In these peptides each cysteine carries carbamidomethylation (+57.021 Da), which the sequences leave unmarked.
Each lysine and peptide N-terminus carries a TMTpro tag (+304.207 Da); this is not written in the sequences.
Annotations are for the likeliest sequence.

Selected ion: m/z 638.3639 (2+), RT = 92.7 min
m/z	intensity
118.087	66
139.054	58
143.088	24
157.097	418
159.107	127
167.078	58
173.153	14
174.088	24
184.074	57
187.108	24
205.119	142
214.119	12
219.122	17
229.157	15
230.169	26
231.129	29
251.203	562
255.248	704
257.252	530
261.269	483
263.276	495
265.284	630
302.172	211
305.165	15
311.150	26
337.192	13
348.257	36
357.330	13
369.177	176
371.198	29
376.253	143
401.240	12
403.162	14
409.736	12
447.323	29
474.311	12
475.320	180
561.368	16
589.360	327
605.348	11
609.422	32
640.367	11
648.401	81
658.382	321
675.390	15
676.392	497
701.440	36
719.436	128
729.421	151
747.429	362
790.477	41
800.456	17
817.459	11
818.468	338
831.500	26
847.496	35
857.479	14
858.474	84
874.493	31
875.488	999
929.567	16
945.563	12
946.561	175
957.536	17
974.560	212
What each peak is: 118.087 (y1) | 157.097 (internal GV) | 187.108 (y2-H2O) | 205.119 (y2) | 214.119 (internal VN) | 302.172 (y3) | 348.257 (a1) | 376.253 (b1) | 401.240 (y4) | 447.323 (a2) | 475.320 (b2) | 561.368 (a3) | 589.360 (b3) | 648.401 (a4) | 658.382 (b4-H2O) | 676.392 (b4) | 719.436 (a5) | 729.421 (b5-H2O) | 747.429 (b5) | 790.477 (a6) | 800.456 (b6-H2O) | 818.468 (b6) | 847.496 (a7) | 857.479 (b7-H2O) | 858.474 (b7-NH3) | 875.488 (b7) | 946.561 (a8) | 957.536 (b8-NH3) | 974.560 (b8)
Ranked matches:
1. AVNSAAGVPSV (confidence 99%)
Modified residues: only the fixed ones
Calculated mass: 1274.7155 Da
Precursor mass error: -1.8 ppm
Share of listed intensity explained: 54%
Bond coverage: 10 of 10
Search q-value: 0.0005
Order not fixed by the main ion series: none

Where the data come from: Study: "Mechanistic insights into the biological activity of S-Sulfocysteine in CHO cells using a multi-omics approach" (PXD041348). The sample is from Cricetulus griseus. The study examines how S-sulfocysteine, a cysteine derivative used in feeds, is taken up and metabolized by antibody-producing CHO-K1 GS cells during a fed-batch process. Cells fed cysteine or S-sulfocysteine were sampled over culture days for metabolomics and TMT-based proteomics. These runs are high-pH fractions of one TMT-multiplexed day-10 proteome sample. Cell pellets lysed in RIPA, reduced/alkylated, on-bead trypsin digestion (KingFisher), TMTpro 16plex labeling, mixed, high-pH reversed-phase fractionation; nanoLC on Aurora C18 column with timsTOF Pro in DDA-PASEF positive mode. Conditions of this sample: run type: fraction series; strain: CHO-K1 GS; material: cells; extract: tryptic peptides, high pH reversed-phase fraction; fraction: fraction 2. Proteins were digested with trypsin. Source instrument: timsTOF Pro.